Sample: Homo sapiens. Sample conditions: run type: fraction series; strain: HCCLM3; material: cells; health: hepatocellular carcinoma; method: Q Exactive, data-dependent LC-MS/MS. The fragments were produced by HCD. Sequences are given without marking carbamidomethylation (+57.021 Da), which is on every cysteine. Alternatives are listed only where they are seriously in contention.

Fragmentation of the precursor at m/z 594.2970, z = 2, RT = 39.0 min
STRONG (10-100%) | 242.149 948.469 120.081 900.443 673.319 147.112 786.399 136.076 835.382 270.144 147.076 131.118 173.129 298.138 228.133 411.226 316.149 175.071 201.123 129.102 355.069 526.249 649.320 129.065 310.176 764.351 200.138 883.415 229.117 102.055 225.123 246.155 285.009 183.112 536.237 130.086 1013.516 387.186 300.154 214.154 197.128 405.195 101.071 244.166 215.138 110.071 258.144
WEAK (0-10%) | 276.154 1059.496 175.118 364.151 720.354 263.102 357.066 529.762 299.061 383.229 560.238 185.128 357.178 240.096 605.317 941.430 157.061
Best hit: SSLNLFDTYK (prob. 90%)
Modified residues: none | Formula: C54H82N12O18 | Mass error: -6.4 ppm | Species: Homo sapiens | Precursor neutral mass: 1186.579 Da | Order not shown by the fragments: none
Peak identities:
  120.081 imm. F
  129.102 y1-H2O+
  130.086 y1-NH3+
  136.076 imm. Y
  147.076 a2+
  147.112 y1+
  157.061 b2-H2O+
  175.071 b2+
  270.144 b3-H2O+
  310.176 y2+
  364.151 FDT internal
  411.226 y3+
  526.249 y4+
  673.319 y5+
  786.399 y6+
  883.415 y7-NH3+
  900.443 y7+
  1013.516 y8+